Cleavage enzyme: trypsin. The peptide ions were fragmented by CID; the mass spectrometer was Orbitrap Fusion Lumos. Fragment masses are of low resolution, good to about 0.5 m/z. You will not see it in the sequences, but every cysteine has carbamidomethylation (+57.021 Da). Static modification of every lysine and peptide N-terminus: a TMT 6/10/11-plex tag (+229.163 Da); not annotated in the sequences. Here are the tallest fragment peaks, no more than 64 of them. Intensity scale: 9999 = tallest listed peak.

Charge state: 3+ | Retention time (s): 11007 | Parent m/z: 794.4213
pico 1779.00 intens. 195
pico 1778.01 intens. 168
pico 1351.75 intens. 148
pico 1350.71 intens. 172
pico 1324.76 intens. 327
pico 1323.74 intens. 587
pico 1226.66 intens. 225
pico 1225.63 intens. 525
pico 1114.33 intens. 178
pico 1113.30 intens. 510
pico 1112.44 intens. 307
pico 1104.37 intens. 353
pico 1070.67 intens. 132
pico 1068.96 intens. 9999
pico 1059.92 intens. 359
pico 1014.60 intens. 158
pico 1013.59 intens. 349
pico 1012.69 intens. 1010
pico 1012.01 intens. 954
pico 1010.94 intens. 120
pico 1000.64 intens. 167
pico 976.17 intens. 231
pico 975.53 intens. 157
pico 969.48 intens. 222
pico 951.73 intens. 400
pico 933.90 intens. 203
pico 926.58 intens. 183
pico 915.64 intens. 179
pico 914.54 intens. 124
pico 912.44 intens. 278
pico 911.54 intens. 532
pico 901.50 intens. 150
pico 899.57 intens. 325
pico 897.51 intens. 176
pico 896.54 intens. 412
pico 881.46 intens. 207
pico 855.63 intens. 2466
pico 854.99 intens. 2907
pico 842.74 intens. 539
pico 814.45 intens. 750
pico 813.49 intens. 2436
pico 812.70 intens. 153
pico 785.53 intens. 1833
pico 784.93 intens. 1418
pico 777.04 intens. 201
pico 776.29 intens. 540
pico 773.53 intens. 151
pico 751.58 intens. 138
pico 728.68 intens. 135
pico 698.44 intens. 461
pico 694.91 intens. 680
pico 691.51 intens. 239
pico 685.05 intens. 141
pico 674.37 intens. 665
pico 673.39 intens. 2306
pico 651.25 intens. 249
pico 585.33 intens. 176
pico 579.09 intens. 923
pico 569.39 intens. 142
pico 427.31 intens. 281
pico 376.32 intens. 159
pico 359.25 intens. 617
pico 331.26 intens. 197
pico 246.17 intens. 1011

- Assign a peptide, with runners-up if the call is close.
  EPIEDLSPDRVLDLQADAR
Match confidence: very high

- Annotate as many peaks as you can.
  246.17 (y2) | 359.25 (b1) | 569.39 (b3) | 579.09 (y10++) | 673.39 (y6) | 674.37 (y6 iso1) | 691.51 (b10++) | 698.44 (b4) | 784.93 (y14++) | 813.49 (b5) | 814.45 (b5 iso1) | 842.74 (y15++) | 854.99 (b13++) | 901.50 (y8) | 911.54 (b14++) | 1000.64 (y9) | 1012.01 (y18++) | 1013.59 (b7) | 1014.60 (b7 iso1) | 1068.96 (b17++) | 1104.37 (b18++) | 1225.63 (b9) | 1226.66 (b9 iso1)